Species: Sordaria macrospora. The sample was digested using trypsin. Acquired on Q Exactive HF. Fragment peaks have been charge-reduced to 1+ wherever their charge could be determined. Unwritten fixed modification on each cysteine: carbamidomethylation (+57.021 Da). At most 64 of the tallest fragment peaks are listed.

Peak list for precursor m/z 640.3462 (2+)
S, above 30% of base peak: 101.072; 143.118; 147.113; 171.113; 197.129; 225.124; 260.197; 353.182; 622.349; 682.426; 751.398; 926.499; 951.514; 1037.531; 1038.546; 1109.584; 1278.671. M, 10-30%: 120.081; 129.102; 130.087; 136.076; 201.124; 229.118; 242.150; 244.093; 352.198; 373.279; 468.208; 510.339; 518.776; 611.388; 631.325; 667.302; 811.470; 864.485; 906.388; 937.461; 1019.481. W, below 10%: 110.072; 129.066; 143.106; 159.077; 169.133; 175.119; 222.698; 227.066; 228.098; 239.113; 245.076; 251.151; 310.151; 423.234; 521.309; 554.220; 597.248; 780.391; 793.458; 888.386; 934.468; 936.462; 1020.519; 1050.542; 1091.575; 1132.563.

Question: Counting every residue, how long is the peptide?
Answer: 12 amino acid residues.

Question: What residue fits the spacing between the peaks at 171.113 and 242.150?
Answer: Between the peaks lies a gap of 71.037, matching alanine (A), for which the residue mass is 71.037.

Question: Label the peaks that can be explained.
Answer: 143.118 (a2) | 171.113 (b2) | 1109.584 (y10) | 1038.546 (y9) | 147.113 (y1) | 951.514 (y8) | 260.197 (y2) | 751.398 (y6) | 242.150 (b3) | 201.124 (SL internal) | 129.102 (y1-H2O) | 130.087 (y1-NH3) | 864.485 (y7) | 120.081 (immonium F) | 159.077 (AS internal) | 521.309 (y4) | 1091.575 (y10-H2O)

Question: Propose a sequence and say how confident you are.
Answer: AVASSLETNFLK, probability 0.99